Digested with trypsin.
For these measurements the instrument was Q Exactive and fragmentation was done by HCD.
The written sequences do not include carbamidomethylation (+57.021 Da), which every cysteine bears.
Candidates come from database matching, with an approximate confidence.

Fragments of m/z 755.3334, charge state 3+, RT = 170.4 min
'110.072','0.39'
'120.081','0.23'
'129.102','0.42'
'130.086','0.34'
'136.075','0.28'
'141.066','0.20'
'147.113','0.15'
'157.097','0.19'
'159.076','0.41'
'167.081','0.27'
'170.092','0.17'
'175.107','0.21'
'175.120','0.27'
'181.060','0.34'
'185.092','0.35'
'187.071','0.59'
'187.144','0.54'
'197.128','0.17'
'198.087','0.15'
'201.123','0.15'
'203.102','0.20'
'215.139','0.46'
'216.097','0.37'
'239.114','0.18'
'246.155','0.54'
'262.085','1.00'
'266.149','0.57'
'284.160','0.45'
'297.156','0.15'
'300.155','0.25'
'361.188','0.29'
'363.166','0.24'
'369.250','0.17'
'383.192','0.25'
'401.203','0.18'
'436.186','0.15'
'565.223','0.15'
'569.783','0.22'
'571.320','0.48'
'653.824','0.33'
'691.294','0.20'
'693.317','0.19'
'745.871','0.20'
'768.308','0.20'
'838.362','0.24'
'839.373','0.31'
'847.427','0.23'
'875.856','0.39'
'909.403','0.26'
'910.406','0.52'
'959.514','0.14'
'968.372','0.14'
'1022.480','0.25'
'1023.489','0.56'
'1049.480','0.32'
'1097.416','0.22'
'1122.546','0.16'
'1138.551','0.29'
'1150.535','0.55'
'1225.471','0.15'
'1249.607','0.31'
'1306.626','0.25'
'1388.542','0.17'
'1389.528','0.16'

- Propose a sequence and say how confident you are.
  GEITLSQFYQECDKECEK
Confidence: very high, 99%

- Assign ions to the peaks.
  120.081 imm. F, 129.102 y1-H2O, 130.086 y1-NH3, 136.075 imm. Y, 147.113 y1, 159.076 a2, 187.071 b2, 300.155 b3, 363.166 internal-SQF, 383.192 b4-H2O, 401.203 b4, 436.186 y3, 565.223 y4, 693.317 y5, 768.308 y11++, 875.856 y13++, 968.372 y7, 1022.480 b9-NH3, 1097.416 y8, 1150.535 b10-NH3, 1225.471 y9, 1388.542 y10
Apparently also in the isolation window: NM[Oxidation]VTSDFEPLDAR (2+), giving 175.120 y1, 246.155 y2, 262.085 b2, 571.320 y5, 847.427 y7, 1049.480 y9, 1249.607 y11